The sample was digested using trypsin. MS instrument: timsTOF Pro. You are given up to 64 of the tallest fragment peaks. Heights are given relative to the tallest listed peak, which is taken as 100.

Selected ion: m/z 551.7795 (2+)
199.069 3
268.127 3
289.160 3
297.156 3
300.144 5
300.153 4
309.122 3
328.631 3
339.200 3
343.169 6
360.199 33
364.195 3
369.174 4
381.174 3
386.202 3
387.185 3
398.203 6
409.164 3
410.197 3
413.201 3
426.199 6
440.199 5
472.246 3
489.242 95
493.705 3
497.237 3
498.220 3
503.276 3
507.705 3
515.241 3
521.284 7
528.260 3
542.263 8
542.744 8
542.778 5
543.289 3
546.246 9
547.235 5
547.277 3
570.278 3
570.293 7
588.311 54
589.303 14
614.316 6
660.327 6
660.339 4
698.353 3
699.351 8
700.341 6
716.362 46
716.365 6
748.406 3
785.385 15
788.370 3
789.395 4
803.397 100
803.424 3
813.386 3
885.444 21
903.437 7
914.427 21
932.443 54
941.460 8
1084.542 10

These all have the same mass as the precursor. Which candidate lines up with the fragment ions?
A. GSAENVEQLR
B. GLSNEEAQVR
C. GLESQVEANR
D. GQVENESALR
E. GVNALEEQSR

Choice C, GLESQVEANR.

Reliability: 0.99
Peak annotations: y2 at 289.160, y3 at 360.199, y4 at 489.242, y5 at 588.311, y6 at 716.365, y7 at 803.397, y8 at 932.443, b3 at 300.153, b4 at 387.185, b5 at 515.241, b6 at 614.316, y3-NH3 at 343.169, y5-H2O at 570.293, y6-H2O at 698.353, y6-NH3 at 699.351, y7-H2O at 785.385, y8-H2O at 914.427, b4-H2O at 369.174, b5-H2O at 497.237, b5-NH3 at 498.220, parent-H2O++ at 542.778